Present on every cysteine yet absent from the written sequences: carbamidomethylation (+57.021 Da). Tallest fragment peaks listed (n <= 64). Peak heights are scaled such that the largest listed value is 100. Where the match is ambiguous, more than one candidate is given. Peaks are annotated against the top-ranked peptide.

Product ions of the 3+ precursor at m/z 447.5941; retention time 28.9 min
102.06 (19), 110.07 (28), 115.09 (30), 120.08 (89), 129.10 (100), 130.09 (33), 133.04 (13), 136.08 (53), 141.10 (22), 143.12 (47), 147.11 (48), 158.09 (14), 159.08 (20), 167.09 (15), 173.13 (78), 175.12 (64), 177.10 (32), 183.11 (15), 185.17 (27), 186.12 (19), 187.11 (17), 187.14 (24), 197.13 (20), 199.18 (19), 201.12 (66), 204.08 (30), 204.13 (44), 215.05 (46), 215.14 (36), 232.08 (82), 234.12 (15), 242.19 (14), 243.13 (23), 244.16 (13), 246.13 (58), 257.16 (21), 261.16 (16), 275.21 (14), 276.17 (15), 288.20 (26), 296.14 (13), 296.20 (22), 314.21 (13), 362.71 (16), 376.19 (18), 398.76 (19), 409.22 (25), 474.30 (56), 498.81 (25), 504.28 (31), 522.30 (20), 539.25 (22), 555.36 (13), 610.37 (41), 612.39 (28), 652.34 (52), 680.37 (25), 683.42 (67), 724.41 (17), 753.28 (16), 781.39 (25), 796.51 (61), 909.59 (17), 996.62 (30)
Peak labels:
| m/z | ion |
|---|---|
| 147.11 | y1 +K |
| 275.21 | y2 +K |
| 612.39 | y5 +SHL |
| 683.42 | y6 +A |
| 796.51 | y7 +L |
| 398.76 | y7(2+) |
| 909.59 | y8 +L |
| 996.62 | y9 +S |
| 498.81 | y9(2+) |
| 555.36 | y10(2+) +I |
| 232.08 | b2 +AC |
| 129.10 | y1-H2O |
| 130.09 | y1-NH3 |
| 204.08 | a2 |
| 296.14 | internal-ASH |
| 296.20 | internal-ISL-H2O |
| 314.21 | internal-ISL |
| 409.22 | internal-LASH |
| 110.07 | immonium H |
| 133.04 | immonium C(cam) |
Sequences that fit:
#1 ACISLLASHLKK 99%
Mods: only the fixed ones
Elemental formula: C59H105N17O16S
Theoretical neutral mass: 1339.7646 Da
Bonds covered: 8 of 11
Protein: Adenine phosphoribosyltransferase (APRT, F6RHD5)
Protein positions: 45-56
Protein's organism: Equus caballus
Stretches of unproven order: A1-C2, S8-L10

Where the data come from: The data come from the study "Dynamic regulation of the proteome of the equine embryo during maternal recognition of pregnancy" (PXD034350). The sample comes from Equus caballus. Conditions of this sample: material: embryo (conceptus). The enzyme used for digestion was trypsin. Instrument used: Q Exactive HF. Fragmentation used: HCD.